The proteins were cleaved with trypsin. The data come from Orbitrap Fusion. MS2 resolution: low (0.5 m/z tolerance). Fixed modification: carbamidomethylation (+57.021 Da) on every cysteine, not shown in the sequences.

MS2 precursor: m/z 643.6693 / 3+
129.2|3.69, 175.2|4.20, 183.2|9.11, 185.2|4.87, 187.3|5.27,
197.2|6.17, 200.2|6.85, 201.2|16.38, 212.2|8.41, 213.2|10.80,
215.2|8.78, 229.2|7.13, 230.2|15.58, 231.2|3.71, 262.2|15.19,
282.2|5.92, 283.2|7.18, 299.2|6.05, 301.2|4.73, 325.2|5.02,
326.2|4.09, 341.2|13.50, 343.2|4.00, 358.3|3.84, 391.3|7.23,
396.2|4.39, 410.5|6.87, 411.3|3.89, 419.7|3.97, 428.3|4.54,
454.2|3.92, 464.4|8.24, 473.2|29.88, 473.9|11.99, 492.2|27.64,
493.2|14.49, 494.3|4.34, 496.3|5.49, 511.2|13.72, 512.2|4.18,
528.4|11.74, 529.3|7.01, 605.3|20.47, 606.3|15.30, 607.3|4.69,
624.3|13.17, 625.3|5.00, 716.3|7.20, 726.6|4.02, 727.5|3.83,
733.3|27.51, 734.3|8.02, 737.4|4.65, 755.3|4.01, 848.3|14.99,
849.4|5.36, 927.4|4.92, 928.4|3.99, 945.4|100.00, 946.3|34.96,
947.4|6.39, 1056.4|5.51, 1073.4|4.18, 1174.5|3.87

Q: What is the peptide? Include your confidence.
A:
1) EVAQTILTQPDQLTESR | 99%

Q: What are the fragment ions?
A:
- y1, 175.2
- a2, 201.2
- b2, 229.2
- y2, 262.2
- b3-H2O, 282.2
- y3, 391.3
- b4, 428.3
- y8-H2O(2+), 464.4
- y8(2+), 473.2
- y4, 492.2
- b5-H2O, 511.2
- y9-H2O(2+), 528.4
- y5, 605.3
- b6-H2O, 624.3
- y6, 733.3
- y6 iso1, 734.3
- b7-H2O, 737.4
- b7, 755.3
- y7, 848.3
- y7 iso1, 849.4
- y8, 945.4
- y8 iso1, 946.3
- y9, 1073.4
- y10, 1174.5